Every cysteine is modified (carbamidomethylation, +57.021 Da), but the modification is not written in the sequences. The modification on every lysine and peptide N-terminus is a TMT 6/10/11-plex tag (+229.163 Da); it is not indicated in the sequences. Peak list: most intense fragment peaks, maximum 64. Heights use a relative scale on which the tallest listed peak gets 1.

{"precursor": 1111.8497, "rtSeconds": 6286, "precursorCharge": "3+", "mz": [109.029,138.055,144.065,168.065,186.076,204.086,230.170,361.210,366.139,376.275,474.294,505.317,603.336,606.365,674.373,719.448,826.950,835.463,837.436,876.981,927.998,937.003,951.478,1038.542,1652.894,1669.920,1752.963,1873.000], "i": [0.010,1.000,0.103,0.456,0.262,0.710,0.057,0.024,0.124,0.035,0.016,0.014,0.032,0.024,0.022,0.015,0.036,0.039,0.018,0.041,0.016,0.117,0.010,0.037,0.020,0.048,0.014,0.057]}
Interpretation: MLEAYN[Glycan:HexNAc5Hex4]LTEK (highly likely)
Monoisotopic mass: 3332.5244 Da; Error: +0.9 ppm; Share of listed intensity explained: 96%; Cleavages seen: 9 of 9; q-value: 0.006; Protein match: Collagen alpha-1(XII) chain (Col12a1, Q60847); Neutral mass: 3332.527 Da; Order taken from the database: none
Fragment ions: 138.055 is ox HexNAc fragment, 144.065 is ox HexNAc fragment, 168.065 is ox HexNAc-2H2O, 186.076 is ox HexNAc-H2O, 204.086 is ox HexNAc, 230.170 is tag ion, 361.210 is b1, 366.139 is ox HexHexNAc, 376.275 is y1, 474.294 is b2, 505.317 is y2, 603.336 is b3, 606.365 is y3, 674.373 is b4, 719.448 is y4, 835.463 is Y0^2, 837.436 is b5, 937.003 is Y1^2, 951.478 is b6, 1038.542 is Y2^2, 1669.920 is Y0, 1873.000 is Y1

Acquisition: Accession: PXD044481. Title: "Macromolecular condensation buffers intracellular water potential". Sample origin: Mus musculus. The sample: material: primary lung fibroblasts; tmt channels: control, hypoosmotic, hyperosmotic, low temperature, high temperature (duplicates) mixed in one run. The digest was prepared with trypsin. MS2 spectra: HCD, acquired on Q Exactive.